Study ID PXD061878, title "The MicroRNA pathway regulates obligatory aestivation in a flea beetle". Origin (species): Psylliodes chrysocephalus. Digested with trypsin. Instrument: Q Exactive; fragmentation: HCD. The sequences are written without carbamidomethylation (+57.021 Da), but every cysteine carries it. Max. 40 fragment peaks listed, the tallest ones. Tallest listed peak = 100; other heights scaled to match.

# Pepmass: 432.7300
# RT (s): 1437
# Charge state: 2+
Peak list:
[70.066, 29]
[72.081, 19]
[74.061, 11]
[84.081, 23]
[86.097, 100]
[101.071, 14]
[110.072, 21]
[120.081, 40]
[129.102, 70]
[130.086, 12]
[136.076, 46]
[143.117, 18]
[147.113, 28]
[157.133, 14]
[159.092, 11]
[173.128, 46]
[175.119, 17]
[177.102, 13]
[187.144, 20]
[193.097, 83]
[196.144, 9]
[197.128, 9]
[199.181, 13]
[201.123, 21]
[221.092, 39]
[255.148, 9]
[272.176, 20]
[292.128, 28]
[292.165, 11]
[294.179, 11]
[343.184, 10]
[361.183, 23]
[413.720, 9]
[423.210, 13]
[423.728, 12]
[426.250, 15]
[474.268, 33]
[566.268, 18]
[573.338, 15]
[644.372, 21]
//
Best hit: GYAVLGER 98%
Modifications: none
Formula: C38H61N11O12
Precursor mass error: -5.4 ppm
Intensity explained: 45%
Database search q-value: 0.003
From protein: Fatty acid synthase (PSYICH_LOCUS3221, A0A9P0G9W7)
Position in protein: 470-477
Measured neutral mass: 863.445 Da
Order not shown by the fragments: G1-Y2, G6-E7
Ion assignments:
m/z 72.081: imm. V
m/z 86.097: imm. L/I
m/z 136.076: imm. Y
m/z 175.119: y1
m/z 193.097: a2
m/z 221.092: b2
m/z 292.128: b3
m/z 361.183: y3
m/z 423.728: precursor-H2O++
m/z 474.268: y4
m/z 573.338: y5
m/z 644.372: y6